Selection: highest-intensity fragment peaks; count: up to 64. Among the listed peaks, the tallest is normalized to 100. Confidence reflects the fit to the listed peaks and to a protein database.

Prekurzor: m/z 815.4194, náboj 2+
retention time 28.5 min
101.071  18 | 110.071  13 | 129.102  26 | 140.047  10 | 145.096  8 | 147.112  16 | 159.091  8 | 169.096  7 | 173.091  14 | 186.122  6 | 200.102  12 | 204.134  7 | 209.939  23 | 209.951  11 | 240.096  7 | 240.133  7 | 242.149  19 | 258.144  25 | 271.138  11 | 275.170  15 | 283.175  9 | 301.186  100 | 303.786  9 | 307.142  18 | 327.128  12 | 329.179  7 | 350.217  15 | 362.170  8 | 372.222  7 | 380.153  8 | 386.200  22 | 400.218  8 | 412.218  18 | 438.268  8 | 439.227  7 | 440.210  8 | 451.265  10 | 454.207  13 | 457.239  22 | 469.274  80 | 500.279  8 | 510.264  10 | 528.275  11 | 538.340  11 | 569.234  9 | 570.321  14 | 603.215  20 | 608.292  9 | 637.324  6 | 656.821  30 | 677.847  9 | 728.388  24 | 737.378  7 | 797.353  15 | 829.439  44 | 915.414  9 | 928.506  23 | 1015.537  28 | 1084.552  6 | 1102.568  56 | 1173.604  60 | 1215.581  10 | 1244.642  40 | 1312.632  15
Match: SGLQAASSVTGTTPAPGK
Posterior probability: 90%
Mods: none
Calculated mass: 1628.8370 Da
Mass error: -7.8 ppm
Explained intensity: 67%
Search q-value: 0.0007
Measured neutral mass: 1628.824 Da
Assigned peaks:
101.071  18 <imm. Q> | 110.071  13 <?> | 129.102  26 <y1-H2O> | 140.047  10 <?> | 145.096  8 <?> | 147.112  16 <y1> | 159.091  8 <?> | 169.096  7 <internal PA> | 173.091  14 <?> | 186.122  6 <y2-H2O> | 200.102  12 <internal QA> | 204.134  7 <y2> | 209.939  23 <?> | 209.951  11 <?> | 240.096  7 <?> | 240.133  7 <b3-H2O> | 242.149  19 <internal LQ> | 258.144  25 <b3> | 271.138  11 <internal QAA> | 275.170  15 <?> | 283.175  9 <y3-H2O> | 301.186  100 <y3> | 303.786  9 <?> | 307.142  18 <?> | 327.128  12 <?> | 329.179  7 <?> | 350.217  15 <?> | 362.170  8 <?> | 372.222  7 <y4> | 380.153  8 <?> | 386.200  22 <b4> | 400.218  8 <?> | 412.218  18 <?> | 438.268  8 <?> | 439.227  7 <b5-H2O> | 440.210  8 <b5-NH3> | 451.265  10 <?> | 454.207  13 <?> | 457.239  22 <b5> | 469.274  80 <y5> | 500.279  8 <a6> | 510.264  10 <b6-H2O> | 528.275  11 <b6> | 538.340  11 <?> | 569.234  9 <?> | 570.321  14 <y6> | 603.215  20 <?> | 608.292  9 <?> | 637.324  6 <?> | 656.821  30 <?> | 677.847  9 <y15-H2O^2> | 728.388  24 <y8> | 737.378  7 <?> | 797.353  15 <?> | 829.439  44 <y9> | 915.414  9 <?> | 928.506  23 <y10> | 1015.537  28 <y11> | 1084.552  6 <y12-H2O> | 1102.568  56 <y12> | 1173.604  60 <y13> | 1215.581  10 <?> | 1244.642  40 <y14> | 1312.632  15 <b15-NH3>

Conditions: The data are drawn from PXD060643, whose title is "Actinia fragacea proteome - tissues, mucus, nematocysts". The specimen is from Actinia fragacea. Sample conditions: extract: SDT buffer protein extract, trypsin digest. Proteolytic enzyme: trypsin. Run on Q Exactive HF, fragmented with HCD.